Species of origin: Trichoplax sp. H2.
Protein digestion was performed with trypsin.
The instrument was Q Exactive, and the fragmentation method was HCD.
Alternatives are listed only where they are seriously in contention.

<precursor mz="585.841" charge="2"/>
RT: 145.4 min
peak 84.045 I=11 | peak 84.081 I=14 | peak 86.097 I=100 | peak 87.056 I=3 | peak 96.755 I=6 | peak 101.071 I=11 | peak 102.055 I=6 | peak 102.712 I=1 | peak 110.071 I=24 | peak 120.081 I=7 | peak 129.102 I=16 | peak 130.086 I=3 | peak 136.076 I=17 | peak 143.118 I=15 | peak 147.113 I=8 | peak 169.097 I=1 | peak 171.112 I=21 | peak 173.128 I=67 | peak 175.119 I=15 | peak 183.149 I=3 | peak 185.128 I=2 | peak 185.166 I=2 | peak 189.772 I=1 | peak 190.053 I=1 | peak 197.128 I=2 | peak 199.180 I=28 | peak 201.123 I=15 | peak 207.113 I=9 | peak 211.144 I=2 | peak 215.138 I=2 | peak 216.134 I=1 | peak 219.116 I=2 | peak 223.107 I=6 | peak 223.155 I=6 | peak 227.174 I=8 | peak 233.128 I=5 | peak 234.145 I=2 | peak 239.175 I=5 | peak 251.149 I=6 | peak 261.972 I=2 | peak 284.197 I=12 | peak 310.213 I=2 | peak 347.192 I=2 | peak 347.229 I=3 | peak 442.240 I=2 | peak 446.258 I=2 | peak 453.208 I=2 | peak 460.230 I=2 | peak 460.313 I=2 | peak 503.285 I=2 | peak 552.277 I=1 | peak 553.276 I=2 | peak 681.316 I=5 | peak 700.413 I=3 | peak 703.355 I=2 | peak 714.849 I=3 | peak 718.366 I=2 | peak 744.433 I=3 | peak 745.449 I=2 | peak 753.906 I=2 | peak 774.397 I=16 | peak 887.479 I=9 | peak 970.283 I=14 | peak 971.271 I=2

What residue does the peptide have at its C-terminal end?
Residue: lysine (K).

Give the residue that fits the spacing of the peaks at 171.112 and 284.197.
The spacing of 113.085 matches leucine or isoleucine (L/I), whose residue mass is 113.084.

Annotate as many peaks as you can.
imm. E-H2O 84.045
imm. K-NH3 84.081
imm. L/I 86.097
imm. Q 101.071
imm. E 102.055
y1-H2O 129.102
y1-NH3 130.086
a2 143.118
y1 147.113
b2 171.112
b3 284.197
y3 347.192
y4 446.258
y6 703.355
y7 774.397
y8 887.479

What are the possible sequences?
VALIAQEVAEK [near certain]